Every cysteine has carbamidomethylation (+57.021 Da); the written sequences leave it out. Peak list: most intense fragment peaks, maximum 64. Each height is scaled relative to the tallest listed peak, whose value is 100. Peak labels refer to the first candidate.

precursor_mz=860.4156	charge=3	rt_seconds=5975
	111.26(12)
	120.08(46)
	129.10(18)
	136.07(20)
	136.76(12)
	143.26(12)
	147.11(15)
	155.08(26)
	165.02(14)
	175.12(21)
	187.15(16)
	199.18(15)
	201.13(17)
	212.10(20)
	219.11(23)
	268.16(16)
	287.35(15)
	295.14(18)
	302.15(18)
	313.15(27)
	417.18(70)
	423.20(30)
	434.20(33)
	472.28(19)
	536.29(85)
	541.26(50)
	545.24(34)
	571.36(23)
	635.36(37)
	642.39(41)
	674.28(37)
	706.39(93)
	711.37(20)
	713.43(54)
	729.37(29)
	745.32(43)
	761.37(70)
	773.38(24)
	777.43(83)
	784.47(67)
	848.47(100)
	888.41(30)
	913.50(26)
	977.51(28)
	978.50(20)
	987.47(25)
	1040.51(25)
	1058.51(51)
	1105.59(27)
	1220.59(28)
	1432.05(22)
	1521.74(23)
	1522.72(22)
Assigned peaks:
175.12: y1 +R
423.20: y3 +M(+15.99)T
212.10: y3(2+)
536.29: y4 +L
635.36: y5 +V
706.39: y6 +A
777.43: y7 +A
848.47: y8 +A
977.51: y9 +E
1220.59: y11 +DQ
1521.74: y14 +PGF
761.37: y14(2+)
219.11: b2 +FA
773.38: b7
888.41: b8 +D
1058.51: b10 +VA
472.28: y4-64
571.36: y5-64
642.39: y6-64
713.43: y7-64
784.47: y8-64
729.37: y14-64(2+)
1040.51: b10-18
155.08: internal PG
268.16: internal VAP
295.14: internal PNT-18
302.15: internal PGF
313.15: internal PNT
417.18: internal PGFD
541.26: internal PNTID
545.24: internal PGFDQ
674.28: internal PGFDQE
120.08: F immonium
Peptide call: FAEPNTIDVAPGFDQEAAAVLM(+15.99)TR
Match probability: 0.90
Matched intensity: 77%
From protein: Protein transport protein SEC23 (TGME49_291680, A0A125YTJ1)
Location: 520-543
Taxon: Toxoplasma gondii
Neutral mass: 2578.225 Da
Order not shown by the fragments: F1-A2, E3-I7, V9-A10, P11-F13, D14-Q15, M22-T23

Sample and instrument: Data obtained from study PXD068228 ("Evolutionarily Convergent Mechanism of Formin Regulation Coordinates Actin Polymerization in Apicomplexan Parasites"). Taxon: Toxoplasma gondii ME49. The sample: strain: ME49; extract: in-gel tryptic digest. The digest was prepared with trypsin. What were the spectra measured on? Orbitrap Eclipse.